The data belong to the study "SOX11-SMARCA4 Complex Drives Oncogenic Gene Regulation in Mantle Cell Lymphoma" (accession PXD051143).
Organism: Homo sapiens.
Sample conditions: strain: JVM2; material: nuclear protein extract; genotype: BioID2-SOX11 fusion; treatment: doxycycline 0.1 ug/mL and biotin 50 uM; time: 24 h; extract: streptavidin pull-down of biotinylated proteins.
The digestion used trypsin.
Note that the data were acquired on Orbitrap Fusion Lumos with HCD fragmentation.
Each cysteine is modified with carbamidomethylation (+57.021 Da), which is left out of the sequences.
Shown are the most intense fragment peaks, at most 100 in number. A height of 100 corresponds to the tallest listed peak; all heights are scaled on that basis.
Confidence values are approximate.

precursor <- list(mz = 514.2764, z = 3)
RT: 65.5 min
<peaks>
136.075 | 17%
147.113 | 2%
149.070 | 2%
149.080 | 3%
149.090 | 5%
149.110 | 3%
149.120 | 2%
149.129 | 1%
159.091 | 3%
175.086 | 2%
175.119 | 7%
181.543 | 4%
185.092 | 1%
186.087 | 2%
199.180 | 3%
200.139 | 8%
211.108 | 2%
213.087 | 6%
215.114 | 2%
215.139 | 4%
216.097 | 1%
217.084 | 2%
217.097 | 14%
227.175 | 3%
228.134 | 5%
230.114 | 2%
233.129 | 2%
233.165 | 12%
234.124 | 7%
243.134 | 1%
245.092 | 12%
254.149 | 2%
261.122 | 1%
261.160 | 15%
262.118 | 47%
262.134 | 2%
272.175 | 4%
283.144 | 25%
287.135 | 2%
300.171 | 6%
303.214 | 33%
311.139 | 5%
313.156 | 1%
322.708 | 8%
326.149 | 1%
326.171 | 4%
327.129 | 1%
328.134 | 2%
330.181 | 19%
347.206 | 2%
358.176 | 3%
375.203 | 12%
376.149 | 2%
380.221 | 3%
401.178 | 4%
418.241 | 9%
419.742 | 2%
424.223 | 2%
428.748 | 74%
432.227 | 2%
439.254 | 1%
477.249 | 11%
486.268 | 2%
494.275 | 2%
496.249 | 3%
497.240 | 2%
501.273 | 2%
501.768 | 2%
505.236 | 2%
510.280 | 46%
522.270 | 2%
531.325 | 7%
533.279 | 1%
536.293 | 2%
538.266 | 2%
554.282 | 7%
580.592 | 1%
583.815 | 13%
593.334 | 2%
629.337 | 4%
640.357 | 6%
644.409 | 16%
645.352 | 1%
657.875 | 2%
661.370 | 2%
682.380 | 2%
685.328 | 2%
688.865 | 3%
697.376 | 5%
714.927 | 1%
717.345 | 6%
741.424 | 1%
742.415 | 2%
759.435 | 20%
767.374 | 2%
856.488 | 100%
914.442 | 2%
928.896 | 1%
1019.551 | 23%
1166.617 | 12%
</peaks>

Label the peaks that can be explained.
  175.12 y1 +R
  303.21 y2 +K
  418.24 y3 +D
  531.33 y4 +I
  644.41 y5 +L
  322.71 y5++
  759.44 y6 +D
  380.22 y6++
  856.49 y7 +P
  428.75 y7++
  1019.55 y8 +Y
  510.28 y8++
  1166.62 y9 +F
  583.82 y9++
  640.36 y10++ +I
  697.38 y11++ +N
  262.12 b2 +FN
  375.20 b3 +I
  522.27 b4 +F
  685.33 b5 +Y
  741.42 y6-H2O
  742.42 y6-NH3
  419.74 y7-H2O++
  501.27 y8-H2O++
  501.77 y8-NH3++
  688.87 y11-NH3++
  245.09 b2-NH3
  358.18 b3-NH3
  234.12 a2
  347.21 a3
  494.28 a4
  185.09 int PD-CO
  199.18 int LI-CO
  200.14 int NI-CO
  213.09 int PD
  227.18 int LI
  228.13 int NI
  233.13 int YP-CO
  233.17 int IF-CO
  261.12 int YP
  261.16 int IF
  283.14 int FY-CO
  311.14 int FY
  326.17 int PDL
  376.15 int YPD
  424.22 int IFY
  439.25 int PDLI
  538.27 int NIFY
  554.28 int PDLID
  682.38 int PDLIDK
  136.08 Y immonium

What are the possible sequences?
FNIFYPDLIDKR (high)

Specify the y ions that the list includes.
y1, y2, y3, y4, y5, y6, y7, y8, y9, y10 and y11.